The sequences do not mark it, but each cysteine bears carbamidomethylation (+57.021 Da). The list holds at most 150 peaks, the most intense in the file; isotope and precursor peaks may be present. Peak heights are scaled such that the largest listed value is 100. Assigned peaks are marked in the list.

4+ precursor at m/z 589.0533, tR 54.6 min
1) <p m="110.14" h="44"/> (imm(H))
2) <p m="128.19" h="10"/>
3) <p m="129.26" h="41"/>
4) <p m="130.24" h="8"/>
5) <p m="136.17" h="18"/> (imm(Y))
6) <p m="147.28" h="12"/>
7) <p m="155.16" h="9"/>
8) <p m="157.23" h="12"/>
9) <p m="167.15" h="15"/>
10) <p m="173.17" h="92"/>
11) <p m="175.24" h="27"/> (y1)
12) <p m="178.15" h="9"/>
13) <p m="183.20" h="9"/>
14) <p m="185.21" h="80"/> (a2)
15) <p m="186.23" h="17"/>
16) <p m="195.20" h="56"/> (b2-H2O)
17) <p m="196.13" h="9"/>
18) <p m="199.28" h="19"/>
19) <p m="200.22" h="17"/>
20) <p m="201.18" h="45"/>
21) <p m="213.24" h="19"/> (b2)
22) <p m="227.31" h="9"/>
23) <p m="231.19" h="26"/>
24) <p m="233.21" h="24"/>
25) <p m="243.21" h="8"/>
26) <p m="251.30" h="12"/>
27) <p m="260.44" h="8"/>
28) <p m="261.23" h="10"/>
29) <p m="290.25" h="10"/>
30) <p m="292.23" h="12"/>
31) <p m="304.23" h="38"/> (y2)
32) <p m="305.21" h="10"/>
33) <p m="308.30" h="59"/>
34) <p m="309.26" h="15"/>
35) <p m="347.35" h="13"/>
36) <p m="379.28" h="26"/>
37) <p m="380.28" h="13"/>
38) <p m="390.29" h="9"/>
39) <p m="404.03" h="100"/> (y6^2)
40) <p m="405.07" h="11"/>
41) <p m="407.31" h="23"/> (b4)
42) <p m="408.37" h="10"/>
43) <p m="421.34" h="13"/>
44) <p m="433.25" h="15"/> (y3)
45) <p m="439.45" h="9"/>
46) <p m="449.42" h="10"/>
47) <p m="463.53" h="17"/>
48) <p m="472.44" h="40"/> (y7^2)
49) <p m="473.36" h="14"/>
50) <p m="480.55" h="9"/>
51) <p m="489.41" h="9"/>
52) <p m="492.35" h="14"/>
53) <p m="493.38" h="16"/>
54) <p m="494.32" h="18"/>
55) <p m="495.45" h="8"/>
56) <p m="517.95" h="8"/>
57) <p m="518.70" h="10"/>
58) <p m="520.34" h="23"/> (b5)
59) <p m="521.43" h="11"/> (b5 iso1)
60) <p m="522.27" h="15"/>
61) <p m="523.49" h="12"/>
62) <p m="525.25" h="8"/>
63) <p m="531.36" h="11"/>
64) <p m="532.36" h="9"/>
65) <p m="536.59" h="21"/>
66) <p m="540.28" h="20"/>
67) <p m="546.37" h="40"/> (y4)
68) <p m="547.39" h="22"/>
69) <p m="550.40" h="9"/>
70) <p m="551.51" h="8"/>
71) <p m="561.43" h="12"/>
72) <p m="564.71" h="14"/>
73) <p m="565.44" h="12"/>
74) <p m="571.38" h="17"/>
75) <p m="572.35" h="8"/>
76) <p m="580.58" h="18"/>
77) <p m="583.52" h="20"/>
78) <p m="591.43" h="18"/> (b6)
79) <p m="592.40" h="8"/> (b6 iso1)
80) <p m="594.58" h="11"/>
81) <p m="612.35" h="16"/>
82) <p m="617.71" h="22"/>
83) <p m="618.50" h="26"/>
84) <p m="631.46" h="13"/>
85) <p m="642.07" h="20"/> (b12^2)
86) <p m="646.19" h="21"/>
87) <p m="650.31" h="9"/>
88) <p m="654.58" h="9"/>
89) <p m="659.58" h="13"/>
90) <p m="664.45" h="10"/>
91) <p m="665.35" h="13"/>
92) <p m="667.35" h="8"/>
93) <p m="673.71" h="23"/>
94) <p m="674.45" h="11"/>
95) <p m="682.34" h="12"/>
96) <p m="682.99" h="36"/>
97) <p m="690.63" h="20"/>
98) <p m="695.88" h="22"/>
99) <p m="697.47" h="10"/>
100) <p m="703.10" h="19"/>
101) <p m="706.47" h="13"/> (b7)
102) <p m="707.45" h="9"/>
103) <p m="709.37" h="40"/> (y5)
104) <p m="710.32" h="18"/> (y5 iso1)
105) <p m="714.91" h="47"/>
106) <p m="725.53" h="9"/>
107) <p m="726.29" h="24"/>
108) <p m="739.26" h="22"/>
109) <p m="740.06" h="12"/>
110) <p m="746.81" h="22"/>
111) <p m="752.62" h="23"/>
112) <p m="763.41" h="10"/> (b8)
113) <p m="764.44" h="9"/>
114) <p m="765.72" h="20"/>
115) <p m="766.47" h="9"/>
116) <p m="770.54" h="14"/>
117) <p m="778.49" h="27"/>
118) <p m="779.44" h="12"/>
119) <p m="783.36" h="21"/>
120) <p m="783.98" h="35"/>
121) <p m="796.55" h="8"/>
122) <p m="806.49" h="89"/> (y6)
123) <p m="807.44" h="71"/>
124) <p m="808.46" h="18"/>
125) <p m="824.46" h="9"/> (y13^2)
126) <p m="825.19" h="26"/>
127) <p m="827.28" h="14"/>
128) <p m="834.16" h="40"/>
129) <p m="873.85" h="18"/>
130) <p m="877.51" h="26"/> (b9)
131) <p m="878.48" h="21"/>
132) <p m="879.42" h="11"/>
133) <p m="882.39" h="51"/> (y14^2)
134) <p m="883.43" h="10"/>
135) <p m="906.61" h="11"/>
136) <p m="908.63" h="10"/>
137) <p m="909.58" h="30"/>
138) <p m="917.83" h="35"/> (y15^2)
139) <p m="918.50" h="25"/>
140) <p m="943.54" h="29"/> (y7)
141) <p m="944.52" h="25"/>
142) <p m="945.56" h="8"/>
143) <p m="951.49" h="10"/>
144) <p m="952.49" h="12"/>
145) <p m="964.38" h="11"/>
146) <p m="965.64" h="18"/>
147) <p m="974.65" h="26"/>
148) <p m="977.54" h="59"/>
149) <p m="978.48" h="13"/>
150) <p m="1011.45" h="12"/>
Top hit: VIGHLAN[Deamidated]GNLEYKHPYLEER
Conf.: moderate
Runners-up: VIGHLANGN[Deamidated]LEYKHPYLEER - very weak
Same sequence; the site is what is uncertain.
Precursor neutral mass: 2352.184 Da

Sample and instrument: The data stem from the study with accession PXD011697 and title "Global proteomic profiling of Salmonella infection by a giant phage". The analysed material came from Salmonella phage SPN3US. The sample: material: cells; medium: M9CA medium with glucose. The proteins underwent trypsin digestion. Instrument used: Orbitrap Fusion Lumos. MS2 resolution: low (0.5 m/z tolerance).